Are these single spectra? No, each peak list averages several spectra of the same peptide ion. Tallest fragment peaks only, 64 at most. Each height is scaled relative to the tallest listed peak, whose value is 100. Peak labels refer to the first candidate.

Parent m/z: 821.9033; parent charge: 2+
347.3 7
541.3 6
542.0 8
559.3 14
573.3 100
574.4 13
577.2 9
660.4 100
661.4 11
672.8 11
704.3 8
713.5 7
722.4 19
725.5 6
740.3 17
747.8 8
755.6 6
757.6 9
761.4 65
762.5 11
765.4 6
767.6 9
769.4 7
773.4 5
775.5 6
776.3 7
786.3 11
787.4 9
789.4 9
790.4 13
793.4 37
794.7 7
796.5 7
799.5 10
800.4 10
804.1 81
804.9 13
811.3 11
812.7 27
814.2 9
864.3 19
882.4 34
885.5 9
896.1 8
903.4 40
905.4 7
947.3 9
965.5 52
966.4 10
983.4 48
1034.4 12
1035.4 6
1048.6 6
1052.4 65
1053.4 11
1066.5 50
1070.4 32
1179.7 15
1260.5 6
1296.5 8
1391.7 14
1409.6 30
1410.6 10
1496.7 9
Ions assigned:
m/z 347.3: y3+ +ISK
m/z 573.3: y5+ +PE
m/z 660.4: y6+ +S
m/z 761.4: y7+ +T
m/z 903.4: y9+ +AA
m/z 1066.5: y10+ +Y
m/z 1179.7: y11+ +L
m/z 793.4: y15++
m/z 577.2: b6+
m/z 740.3: b7+ +Y
m/z 811.3: b8+ +A
m/z 882.4: b9+ +A
m/z 983.4: b10+ +T
m/z 1070.4: b11+ +S
m/z 1296.5: b13+ +PE
m/z 1409.6: b14+ +I
m/z 1496.7: b15+ +S
m/z 885.5: y9-H2O+
m/z 1048.6: y10-H2O+
m/z 559.3: b6-H2O+
m/z 722.4: b7-H2O+
m/z 864.3: b9-H2O+
m/z 965.5: b10-H2O+
m/z 1052.4: b11-H2O+
m/z 1391.7: b14-H2O+
m/z 812.7: prec-H2O++
m/z 574.4: y5+ iso1
m/z 661.4: y6+ iso1
m/z 762.5: y7+ iso1
m/z 966.4: b10-H2O+ iso1
m/z 1053.4: b11-H2O+ iso1
m/z 1410.6: b14+ iso1
Possible peptides:
1. GAM[Oxidation]TSLYAATSPEISK (confidence 99%)
Chemical formula: C70H115N17O26S | Monoisotopic mass: 1641.7920 Da | Protein match: Uncharacterized oxidoreductase C736.13 (SPCC736.13, O74959) | Protein positions: 277-292 | Species: Schizosaccharomyces pombe | Order taken from the database: A2-S5, P12-E13

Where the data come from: The sample was taken from Schizosaccharomyces pombe. The technique used to fragment the peptides was CID. The fragment scans are low resolution (about ±0.5 m/z).